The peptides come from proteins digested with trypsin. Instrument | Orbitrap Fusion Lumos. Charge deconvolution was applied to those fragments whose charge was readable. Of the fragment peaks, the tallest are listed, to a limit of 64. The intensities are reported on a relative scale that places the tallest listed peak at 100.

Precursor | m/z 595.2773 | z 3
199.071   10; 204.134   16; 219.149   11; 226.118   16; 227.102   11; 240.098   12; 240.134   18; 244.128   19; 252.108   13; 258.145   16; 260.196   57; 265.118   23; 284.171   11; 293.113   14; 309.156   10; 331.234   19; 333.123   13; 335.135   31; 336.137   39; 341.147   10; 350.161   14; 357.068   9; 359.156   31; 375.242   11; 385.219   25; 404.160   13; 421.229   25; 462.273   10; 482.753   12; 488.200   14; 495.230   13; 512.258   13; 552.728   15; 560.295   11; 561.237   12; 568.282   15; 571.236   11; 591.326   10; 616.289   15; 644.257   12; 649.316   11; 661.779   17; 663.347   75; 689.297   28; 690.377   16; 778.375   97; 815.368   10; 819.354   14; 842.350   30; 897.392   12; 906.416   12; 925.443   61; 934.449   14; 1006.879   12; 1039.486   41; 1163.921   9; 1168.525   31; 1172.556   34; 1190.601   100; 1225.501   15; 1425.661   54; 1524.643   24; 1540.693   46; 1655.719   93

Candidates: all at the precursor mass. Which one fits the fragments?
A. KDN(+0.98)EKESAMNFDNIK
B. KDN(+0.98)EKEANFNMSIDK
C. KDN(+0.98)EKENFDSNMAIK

Choice C (KDN(+0.98)EKENFDSNMAIK). The number of matched b and y ions is 12 for A, 11 for B and 18 for C.

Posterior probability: 0.99
Fragment assignments: y2 260.196; y3 331.234; y4 462.273; y6 663.347; y7 778.375; y8 925.443; y9 1039.486; y10 1168.525; y12 1425.661; y13 1540.693; y14 1655.719; b2 244.128; b3 359.156; b4 488.200; b5 616.289; b9²⁺ 561.237; b11²⁺ 661.779; b14²⁺ 819.354; b2-H2O 226.118; b2-NH3 227.102; b3-H2O 341.147; b7-NH3 842.350; b9-NH3²⁺ 552.728; internal EK-H2O 240.134; internal EK 258.145; internal SNM 333.123; internal SNMA 404.160